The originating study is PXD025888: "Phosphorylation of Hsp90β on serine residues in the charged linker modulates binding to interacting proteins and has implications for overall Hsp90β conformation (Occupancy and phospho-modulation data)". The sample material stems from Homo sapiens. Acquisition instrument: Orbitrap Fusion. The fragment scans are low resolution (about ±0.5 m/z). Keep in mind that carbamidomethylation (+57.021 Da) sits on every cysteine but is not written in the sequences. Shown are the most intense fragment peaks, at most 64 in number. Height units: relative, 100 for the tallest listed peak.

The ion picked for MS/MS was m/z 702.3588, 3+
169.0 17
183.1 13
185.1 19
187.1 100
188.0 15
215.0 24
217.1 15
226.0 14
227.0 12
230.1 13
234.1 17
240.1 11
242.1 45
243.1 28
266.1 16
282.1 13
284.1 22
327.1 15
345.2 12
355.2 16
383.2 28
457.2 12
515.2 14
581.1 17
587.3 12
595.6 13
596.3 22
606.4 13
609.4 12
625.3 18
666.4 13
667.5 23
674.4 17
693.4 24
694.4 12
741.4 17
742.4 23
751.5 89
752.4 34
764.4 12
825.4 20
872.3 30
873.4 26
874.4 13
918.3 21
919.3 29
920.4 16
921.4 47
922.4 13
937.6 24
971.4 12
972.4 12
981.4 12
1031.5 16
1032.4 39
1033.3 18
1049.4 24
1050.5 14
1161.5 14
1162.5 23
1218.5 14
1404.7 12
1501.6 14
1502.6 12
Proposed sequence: DVQNFPAATDEK[+8.0142]DK[+8.0142]FVEK[+8.0142]
Estimated probability: 0.99
Elemental formula: C74[13C]18H141N17[15N]6O32
Monoisotopic mass: 2104.0539 Da
Mass error: +0.3 ppm
Matched intensity: 32%
Backbone bonds with an ion: 9 of 17
Protein: Protein diaphanous homolog 1 (DIAPH1, O60610)
Residues: 1072-1089
Measured neutral mass: 2104.055 Da
Interpreted peaks: {"y2": 284.1, "y3": 383.2, "y5": 666.4, "y9": 1161.5, "y9++": 581.1, "y11++": 667.5, "y12": 1404.7, "y13": 1501.6, "y13++": 751.5, "b2": 215.0, "b4": 457.2, "y6-NH3": 764.4, "a2": 187.1, "y2-H2O or y4++": 266.1, "b8-H2O or y14++": 825.4, "y13 isotope": 1502.6}